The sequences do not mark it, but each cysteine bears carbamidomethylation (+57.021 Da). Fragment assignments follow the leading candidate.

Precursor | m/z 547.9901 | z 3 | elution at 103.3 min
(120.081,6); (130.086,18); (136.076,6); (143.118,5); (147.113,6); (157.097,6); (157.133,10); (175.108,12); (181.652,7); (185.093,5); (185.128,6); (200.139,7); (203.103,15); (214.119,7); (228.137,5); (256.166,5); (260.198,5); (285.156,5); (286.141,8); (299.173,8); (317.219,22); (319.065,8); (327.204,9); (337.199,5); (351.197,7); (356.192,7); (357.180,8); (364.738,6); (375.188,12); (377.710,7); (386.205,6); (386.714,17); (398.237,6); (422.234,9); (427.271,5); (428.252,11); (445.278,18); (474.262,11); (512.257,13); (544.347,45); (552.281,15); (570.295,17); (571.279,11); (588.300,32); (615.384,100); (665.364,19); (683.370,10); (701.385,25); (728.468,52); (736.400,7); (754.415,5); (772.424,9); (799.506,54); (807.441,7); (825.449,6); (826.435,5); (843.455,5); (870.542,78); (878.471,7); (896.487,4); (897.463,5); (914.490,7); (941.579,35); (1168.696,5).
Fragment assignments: 615.384 is y6; 870.542 is y9; 799.506 is y8; 728.468 is y7; 544.347 is y5; 941.579 is y10; 588.300 is b6; 701.385 is b7; 317.219 is y3; 130.086 is y1-NH3; 445.278 is y4; 570.295 is b6-H2O; 203.103 is b2; 175.108 is a2; 375.188 is b4; 428.252 is y4-NH3; 474.262 is b5; 571.279 is b6-NH3; 157.133 is internal IA-CO; 683.370 is b7-H2O; 327.204 is internal VNI; 772.424 is b8; 286.141 is b3-H2O; 299.173 is internal NIA; 357.180 is b4-H2O; 356.192 is internal AVQG; 200.139 is internal NI-CO; 914.490 is b10; 214.119 is internal VN; 386.205 is internal TAVN; 147.113 is y1; 825.449 is b9-H2O; 185.128 is internal IA; 364.738 is y7(2+); 285.156 is internal AVN; 260.198 is y2; 826.435 is b9-NH3; 256.166 is internal IAA; 185.093 is b2-H2O; 843.455 is b9; 228.137 is internal NI; 897.463 is b10-NH3; 754.415 is b8-H2O; 896.487 is b10-H2O
Leading candidate: TTTAVNIAAALAVQGLK
Estimated probability: 99%
Modified residues: none; Precursor error: +1.4 ppm; Matched intensity: 82%; Bonds covered: 14 of 16; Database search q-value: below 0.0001; Protein match: Probable chromosome partitioning protein ParA (parA, Q1LVD4); Taxon: Mycobacterium tuberculosis; Neutral mass: 1640.948 Da

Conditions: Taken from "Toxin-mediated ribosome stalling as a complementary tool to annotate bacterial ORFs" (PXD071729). The biological material was derived from Mycobacterium tuberculosis H37Rv. The proteins underwent trypsin digestion. For these measurements the instrument was Orbitrap Eclipse.